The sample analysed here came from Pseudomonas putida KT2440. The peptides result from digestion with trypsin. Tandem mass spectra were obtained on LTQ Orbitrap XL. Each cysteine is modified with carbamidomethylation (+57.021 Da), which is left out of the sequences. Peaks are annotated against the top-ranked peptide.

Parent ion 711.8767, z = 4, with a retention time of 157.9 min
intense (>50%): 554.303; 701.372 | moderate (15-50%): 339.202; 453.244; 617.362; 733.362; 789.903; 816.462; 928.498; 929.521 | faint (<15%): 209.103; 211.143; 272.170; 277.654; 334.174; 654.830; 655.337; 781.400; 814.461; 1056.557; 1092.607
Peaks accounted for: [(209.10, "b2"), (211.14, "int. IP"), (272.17, "y2"), (277.65, "y5++"), (339.20, "int. PLQ"), (453.24, "int. PLQN"), (554.30, "y5"), (701.37, "y6"), (733.36, "b13++"), (789.90, "b14++"), (814.46, "y7"), (1056.56, "y9")]
Interpretation: HAVLHNQKDASTYIPLQNLFPGQPR (very likely, 90%)
Molecular formula: C128H198N38O36
Precursor error: -1.9 ppm
Cleavages seen: 8 of 24
From protein: 2-oxoglutarate dehydrogenase E1 component (sucA, Q88FA9)
Residues: 635-659
Protein's organism: Pseudomonas putida
Neutral mass: 2843.478 Da
Stretches of unproven order: H1-A2, V3-Y13, P15-L16, Q17-N18, P21-Q23, P24-R25